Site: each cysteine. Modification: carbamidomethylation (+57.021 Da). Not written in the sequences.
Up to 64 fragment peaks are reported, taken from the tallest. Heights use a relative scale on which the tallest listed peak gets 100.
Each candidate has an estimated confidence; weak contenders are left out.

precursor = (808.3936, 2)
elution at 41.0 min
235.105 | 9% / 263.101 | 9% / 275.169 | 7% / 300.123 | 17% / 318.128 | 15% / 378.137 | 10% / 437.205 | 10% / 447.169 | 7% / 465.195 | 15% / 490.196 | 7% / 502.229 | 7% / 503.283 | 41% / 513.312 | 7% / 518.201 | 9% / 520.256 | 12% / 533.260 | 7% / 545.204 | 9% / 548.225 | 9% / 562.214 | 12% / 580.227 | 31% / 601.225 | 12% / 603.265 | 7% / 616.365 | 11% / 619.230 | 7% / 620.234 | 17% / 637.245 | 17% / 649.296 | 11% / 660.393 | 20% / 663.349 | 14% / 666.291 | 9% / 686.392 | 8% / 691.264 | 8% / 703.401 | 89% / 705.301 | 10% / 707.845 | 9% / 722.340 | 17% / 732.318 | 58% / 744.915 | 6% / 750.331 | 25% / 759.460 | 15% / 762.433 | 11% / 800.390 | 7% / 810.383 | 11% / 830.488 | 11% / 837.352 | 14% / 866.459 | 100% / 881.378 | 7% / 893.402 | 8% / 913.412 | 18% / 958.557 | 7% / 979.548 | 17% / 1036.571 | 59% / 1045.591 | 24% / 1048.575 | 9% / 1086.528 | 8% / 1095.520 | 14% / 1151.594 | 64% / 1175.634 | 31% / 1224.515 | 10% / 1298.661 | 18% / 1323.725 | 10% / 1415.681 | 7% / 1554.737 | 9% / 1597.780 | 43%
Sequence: TTDFDGLYSIEVQK
Confidence: very strong
Modifications: none
Chemical formula: C72H110N16O26
Monoisotopic mass: 1614.7777 Da
Error: -3.1 ppm
Intensity explained: 57%
Backbone bonds with an ion: 9 of 13
Observed mass: 1614.773 Da
Specificity: one end was not made by the enzyme
Order taken from the database: T1-D3, E11-V12, Q13-K14
Peak annotations: 275.169 y_2 | 503.283 y_4 | 616.365 y_5 | 703.401 y_6 | 866.459 y_7 | 979.548 y_8 | 1036.571 y_9 | 1151.594 y_10 | 1298.661 y_11 | 318.128 b_3 | 465.195 b_4 | 580.227 b_5 | 637.245 b_6 | 750.331 b_7 | 300.123 b_3-H2O | 562.214 b_5-H2O | 619.230 b_6-H2O | 732.318 b_7-H2O | 1095.520 b_10-H2O | 437.205 a_4 | 722.340 a_7 | 263.101 internal DF

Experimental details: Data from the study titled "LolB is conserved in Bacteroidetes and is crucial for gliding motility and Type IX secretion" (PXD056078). Sample origin: Flavobacterium johnsoniae. Proteolytic enzyme: trypsin. MS used: timsTOF Pro.